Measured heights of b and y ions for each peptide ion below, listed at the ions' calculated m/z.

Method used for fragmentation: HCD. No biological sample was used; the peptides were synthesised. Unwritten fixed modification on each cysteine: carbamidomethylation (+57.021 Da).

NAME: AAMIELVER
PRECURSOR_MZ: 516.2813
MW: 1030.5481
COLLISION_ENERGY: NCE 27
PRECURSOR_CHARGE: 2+
143.081		14 "b2"
175.119		6 "y1"
274.122		35 "b3"
304.162		7 "y2"
379.724		5 "y6 2+"
387.206		6 "b4"
403.230		15 "y3"
445.244		13 "y7 2+"
480.763		1 "y8 2+"
516.314		35 "y4"
629.333		2 "b6"
645.357		100 "y5"
758.441		60 "y6"
889.481		27 "y7"
960.518		2 "y8"
END

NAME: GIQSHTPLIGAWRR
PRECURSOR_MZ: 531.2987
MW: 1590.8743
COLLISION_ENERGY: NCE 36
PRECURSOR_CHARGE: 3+
171.113		33 "b2"
175.119		100 "y1"
299.171		14 "b3"
323.183		3 "y5 2+"
379.725		6 "y6 2+"
484.793		94 "y8 2+"
535.317		72 "y9 2+"
603.846		44 "y10 2+"
624.310		6 "b6"
645.358		19 "y5"
647.362		92 "y11 2+"
711.392		56 "y12 2+"
758.442		6 "y6"
871.526		6 "y7"
968.579		31 "y8"
1069.626		6 "y9"
END

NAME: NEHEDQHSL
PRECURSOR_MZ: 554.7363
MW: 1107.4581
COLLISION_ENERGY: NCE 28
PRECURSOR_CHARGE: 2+
110.071		62 "H immonium"
132.102		64 "y1"
219.134		63 "y2"
244.093		18 "b2"
356.193		16 "y3"
381.152		29 "b3"
433.194		100 "y7 2+"
445.673		74 "b7 2+"
484.251		22 "y4"
489.189		68 "b8 2+"
497.715		10 "y8 2+"
510.194		22 "b4"
599.278		14 "y5"
625.221		42 "b5"
728.321		28 "y6"
753.280		51 "b6"
865.380		42 "y7"
END

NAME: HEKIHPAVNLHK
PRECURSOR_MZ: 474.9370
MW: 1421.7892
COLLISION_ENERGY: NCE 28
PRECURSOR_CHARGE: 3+
147.113		32 "y1"
267.109		27 "b2"
284.172		10 "y2"
323.177		60 "b5 2+"
371.703		8 "b6 2+"
389.732		100 "y7 2+"
395.204		5 "b3"
407.222		12 "b7 2+"
456.756		5 "b8 2+"
458.262		5 "y8 2+"
508.288		15 "b4"
511.299		5 "y4"
513.778		25 "b9 2+"
570.320		43 "b10 2+"
578.851		8 "y10 2+"
610.367		12 "y5"
638.849		27 "b11 2+"
643.372		20 "y11 2+"
645.347		45 "b5"
681.404		15 "y6"
778.457		32 "y7"
1139.632		8 "b10"
END

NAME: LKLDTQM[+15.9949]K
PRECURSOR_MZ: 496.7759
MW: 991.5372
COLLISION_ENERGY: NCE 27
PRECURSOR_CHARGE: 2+
147.113		6 "y1"
242.186		31 "b2"
294.148		5 "y2"
355.270		6 "b3"
440.234		41 "y7 2+"
470.297		5 "b4"
523.254		14 "y4"
638.281		23 "y5"
751.365		100 "y6"
846.439		3 "b7"
879.460		3 "y7"
END

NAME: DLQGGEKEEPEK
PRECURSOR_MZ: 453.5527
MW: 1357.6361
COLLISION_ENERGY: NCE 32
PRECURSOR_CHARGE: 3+
147.113		66 "y1"
187.108		5 "y3 2+"
229.118		36 "b2"
276.155		13 "y2"
357.177		3 "b3"
373.208		95 "y3"
380.198		11 "y6 2+"
444.719		3 "y7 2+"
473.230		15 "y8 2+"
501.741		100 "y9 2+"
502.251		56 "y4"
565.770		25 "y10 2+"
622.312		3 "y11 2+"
631.293		26 "y5"
759.388		16 "y6"
888.431		3 "y7"
945.452		7 "y8"
1002.474		8 "y9"
END

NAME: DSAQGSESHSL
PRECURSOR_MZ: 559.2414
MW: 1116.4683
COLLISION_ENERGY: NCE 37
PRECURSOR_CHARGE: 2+
110.071		33 "H immonium"
132.102		4 "y1"
203.066		55 "b2"
219.134		11 "y2"
274.103		16 "b3"
330.153		3 "y6 2+"
356.193		53 "y3"
402.162		5 "b4"
443.225		32 "y4"
459.183		2 "b5"
546.215		2 "b6"
572.267		13 "y5"
659.299		19 "y6"
716.321		100 "y7"
844.380		12 "y8"
915.417		14 "y9"
END

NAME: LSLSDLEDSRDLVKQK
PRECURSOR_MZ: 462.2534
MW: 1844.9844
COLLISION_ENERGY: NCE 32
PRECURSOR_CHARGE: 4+
147.113		7 "y1"
201.123		51 "b2"
275.171		18 "y2"
308.213		2 "y5 2+"
325.198		5 "y8 3+"
401.239		1 "b4"
403.266		13 "y3"
444.249		3 "y11 3+"
487.293		28 "y8 2+"
502.335		4 "y4"
511.602		2 "y13 3+"
516.266		4 "b5"
544.807		21 "y9 2+"
609.328		31 "y10 2+"
615.419		4 "y5"
665.870		37 "y11 2+"
723.383		33 "y12 2+"
758.393		14 "b7"
766.899		100 "y13 2+"
823.441		2 "y14 2+"
973.579		2 "y8"
END